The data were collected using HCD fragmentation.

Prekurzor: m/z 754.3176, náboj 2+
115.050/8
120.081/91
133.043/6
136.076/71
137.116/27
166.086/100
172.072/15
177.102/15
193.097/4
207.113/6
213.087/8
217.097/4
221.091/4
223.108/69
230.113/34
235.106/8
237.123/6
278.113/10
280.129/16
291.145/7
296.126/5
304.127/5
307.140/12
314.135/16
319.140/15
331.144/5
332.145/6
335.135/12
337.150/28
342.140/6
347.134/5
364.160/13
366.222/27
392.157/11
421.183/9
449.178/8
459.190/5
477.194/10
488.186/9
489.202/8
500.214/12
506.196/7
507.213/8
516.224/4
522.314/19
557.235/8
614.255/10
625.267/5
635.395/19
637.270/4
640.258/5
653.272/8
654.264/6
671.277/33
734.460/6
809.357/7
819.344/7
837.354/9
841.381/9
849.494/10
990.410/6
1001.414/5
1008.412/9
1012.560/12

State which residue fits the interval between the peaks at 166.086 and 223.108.
They sit 57.022 apart, and that matches glycine (G) (residue mass 57.021).

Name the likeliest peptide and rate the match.
FSSGGAC[Carbamidomethyl]GLGGGYGGGF [confident]

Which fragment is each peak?
mz,ion
166.086,y1
120.081,immonium F
136.076,immonium Y
223.108,y2
671.277,y8
337.150,y4
280.129,y3
172.072,int(GGG)
319.140,y4-H2O
335.135,int(GGGY)
500.214,y5
614.255,y7
278.113,int(GGY)
841.381,y10
1008.412,b12
837.354,b9
557.235,y6
235.106,b2
115.050,int(GG)
809.357,a9
819.344,b9-H2O
207.113,a2
133.043,immonium C(cam)
990.410,b12-H2O
304.127,b3-H2O
331.144,int(C[Carbamidomethyl]GL)
1001.414,y11
221.091,int(GY)
193.097,int(GY-CO)
217.097,b2-H2O

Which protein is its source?
Keratin, type I cytoskeletal 14 (KRT14, P02533), residues 57 to 73; number of other genes with the same peptide: 1.

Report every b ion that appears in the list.
b2, b9 and b12.

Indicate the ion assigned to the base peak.
The identity of the m/z 166.086 peak is y1: the last residue (F), charge 1+.